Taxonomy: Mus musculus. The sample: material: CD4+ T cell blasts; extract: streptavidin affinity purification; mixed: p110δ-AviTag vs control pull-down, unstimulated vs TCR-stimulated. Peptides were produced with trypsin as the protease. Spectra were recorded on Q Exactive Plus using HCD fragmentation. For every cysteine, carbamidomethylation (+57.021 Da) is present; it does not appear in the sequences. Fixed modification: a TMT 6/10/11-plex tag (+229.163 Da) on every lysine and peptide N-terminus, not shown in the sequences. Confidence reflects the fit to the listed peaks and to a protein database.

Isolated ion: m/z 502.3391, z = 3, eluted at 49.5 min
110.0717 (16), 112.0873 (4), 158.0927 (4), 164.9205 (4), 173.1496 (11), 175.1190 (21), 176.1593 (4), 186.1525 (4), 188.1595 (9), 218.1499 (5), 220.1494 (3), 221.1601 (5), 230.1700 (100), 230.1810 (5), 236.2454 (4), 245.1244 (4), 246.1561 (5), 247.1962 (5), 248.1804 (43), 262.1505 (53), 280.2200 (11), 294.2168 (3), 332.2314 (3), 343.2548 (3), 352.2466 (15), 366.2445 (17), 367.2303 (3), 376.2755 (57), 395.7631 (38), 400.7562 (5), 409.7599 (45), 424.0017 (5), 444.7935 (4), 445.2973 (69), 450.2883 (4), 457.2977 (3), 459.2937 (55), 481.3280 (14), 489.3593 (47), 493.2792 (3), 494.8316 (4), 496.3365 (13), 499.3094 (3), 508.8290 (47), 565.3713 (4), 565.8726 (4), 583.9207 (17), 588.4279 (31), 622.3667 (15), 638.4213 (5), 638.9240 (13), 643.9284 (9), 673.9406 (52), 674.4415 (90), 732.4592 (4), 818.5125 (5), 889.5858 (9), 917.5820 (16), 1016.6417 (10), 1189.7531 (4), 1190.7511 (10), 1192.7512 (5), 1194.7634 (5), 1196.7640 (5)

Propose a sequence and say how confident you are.
  KGSSVVLK | confident

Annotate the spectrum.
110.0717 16 none
112.0873 4 none
158.0927 4 none
164.9205 4 none
173.1496 11 none
175.1190 21 none
176.1593 4 none
186.1525 4 none
188.1595 9 none
218.1499 5 none
220.1494 3 none
221.1601 5 none
230.1700 100 cleaved tag
230.1810 5 none
236.2454 4 none
245.1244 4 none
246.1561 5 none
247.1962 5 none
248.1804 43 none
262.1505 53 none
280.2200 11 none
294.2168 3 b1++
332.2314 3 none
343.2548 3 none
352.2466 15 none
366.2445 17 b3++
367.2303 3 none
376.2755 57 y1
395.7631 38 none
400.7562 5 b4-H2O++
409.7599 45 b4++
424.0017 5 none
444.7935 4 none
445.2973 69 none
450.2883 4 b5-H2O++
457.2977 3 none
459.2937 55 b5++
481.3280 14 none
489.3593 47 y2
493.2792 3 none
494.8316 4 none
496.3365 13 parent-H2O+++
499.3094 3 none
508.8290 47 b6++
565.3713 4 b7++
565.8726 4 b7++ 13C
583.9207 17 none
588.4279 31 y3
622.3667 15 none
638.4213 5 none
638.9240 13 none
643.9284 9 none
673.9406 52 none
674.4415 90 none
732.4592 4 none
818.5125 5 b4
889.5858 9 a5
917.5820 16 b5
1016.6417 10 b6
1189.7531 4 none
1190.7511 10 none
1192.7512 5 none
1194.7634 5 none
1196.7640 5 none

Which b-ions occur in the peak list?
b1, b3, b4, b5, b6 and b7.

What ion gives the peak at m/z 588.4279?
m/z 588.4279 represents y3, namely the last 3 residues (VLK), charge 1+.

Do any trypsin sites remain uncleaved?
n = 1; after K1.

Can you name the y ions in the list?
y1, y2 and y3.